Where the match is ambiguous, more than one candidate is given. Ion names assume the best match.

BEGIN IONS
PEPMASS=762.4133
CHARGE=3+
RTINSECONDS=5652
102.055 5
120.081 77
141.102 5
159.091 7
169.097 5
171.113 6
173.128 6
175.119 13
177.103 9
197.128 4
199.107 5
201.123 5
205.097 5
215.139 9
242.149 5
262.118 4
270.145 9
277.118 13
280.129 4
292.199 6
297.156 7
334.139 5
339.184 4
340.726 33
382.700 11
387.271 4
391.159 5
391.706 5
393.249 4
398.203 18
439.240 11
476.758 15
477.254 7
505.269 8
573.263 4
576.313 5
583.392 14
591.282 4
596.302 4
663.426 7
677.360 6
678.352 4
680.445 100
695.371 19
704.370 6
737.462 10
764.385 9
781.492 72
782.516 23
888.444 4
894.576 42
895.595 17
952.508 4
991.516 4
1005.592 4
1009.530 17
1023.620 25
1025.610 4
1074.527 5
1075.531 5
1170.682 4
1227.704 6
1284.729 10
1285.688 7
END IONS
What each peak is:
175.119: y1+
387.271: y3+
583.392: y5+
292.199: y5++
680.445: y6+
340.726: y6++
781.492: y7+
894.576: y8+
1023.620: y9+
1170.682: y10+
1227.704: y11+
1284.729: y12+
171.113: int LG
173.128: int TV-CO
177.103: int GF-CO
197.128: int PV
199.107: int PT
201.123: int TV
205.097: int GF
215.139: int IT
262.118: int GGF
277.118: int FE
334.139: int GFE
391.159: int GGFE
393.249: int PPVV
102.055: Imm-E
120.081: Imm-F
Assignment: (+42.01)-M(+15.99)SVQPTVSLGGFEITPPVVLR, confident, 99%
Modified residues: acetylation on the N-terminus and oxidation on M1
Calculated mass: 2284.2137 Da
Precursor error: +1.9 ppm

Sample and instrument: Taxon: Homo sapiens. For digestion, trypsin was used. Which fragmentation method? HCD.